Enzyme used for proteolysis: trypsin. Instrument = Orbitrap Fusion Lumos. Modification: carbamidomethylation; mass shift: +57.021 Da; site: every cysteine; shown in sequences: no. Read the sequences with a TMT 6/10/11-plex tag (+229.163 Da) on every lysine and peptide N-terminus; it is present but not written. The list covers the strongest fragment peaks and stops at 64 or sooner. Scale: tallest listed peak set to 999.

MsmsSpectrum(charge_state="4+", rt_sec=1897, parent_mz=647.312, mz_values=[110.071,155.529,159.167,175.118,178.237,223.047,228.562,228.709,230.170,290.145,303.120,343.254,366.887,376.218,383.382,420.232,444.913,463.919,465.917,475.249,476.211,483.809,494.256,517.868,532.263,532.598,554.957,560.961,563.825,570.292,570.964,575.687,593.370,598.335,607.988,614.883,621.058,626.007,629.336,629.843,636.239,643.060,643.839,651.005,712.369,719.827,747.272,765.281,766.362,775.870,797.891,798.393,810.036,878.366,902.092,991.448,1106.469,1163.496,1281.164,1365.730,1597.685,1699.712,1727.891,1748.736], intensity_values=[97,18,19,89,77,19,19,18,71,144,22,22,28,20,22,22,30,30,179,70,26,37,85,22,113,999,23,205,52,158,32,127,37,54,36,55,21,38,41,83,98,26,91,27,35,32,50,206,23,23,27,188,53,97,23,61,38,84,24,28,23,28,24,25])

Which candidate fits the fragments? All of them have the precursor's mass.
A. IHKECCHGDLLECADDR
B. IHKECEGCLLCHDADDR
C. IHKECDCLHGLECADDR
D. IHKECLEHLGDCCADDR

The answer is A. Ion types: b and y; matched: 23 for A, 8 for B, 14 for C and 10 for D.

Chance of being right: 99%
Matched peaks: [(110.071, "immonium H"), (175.118, "y1"), (230.170, "whole tag"), (290.145, "y2"), (343.254, "b1"), (376.218, "b5^3+"), (475.249, "b7^3+"), (476.211, "y4"), (483.809, "b4^2+"), (494.256, "b8^3+"), (532.598, "b9^3+"), (563.825, "b5^2+"), (570.292, "b10^3+"), (607.988, "b11^3+"), (636.239, "y5"), (643.060, "precursor-NH3^4+"), (643.839, "b6^2+"), (651.005, "b12^3+"), (712.369, "b7^2+"), (747.272, "y6-H2O"), (765.281, "y6"), (766.362, "b15^3+"), (798.393, "b9^2+"), (878.366, "y7"), (991.448, "y8"), (1106.469, "y9"), (1163.496, "y10")]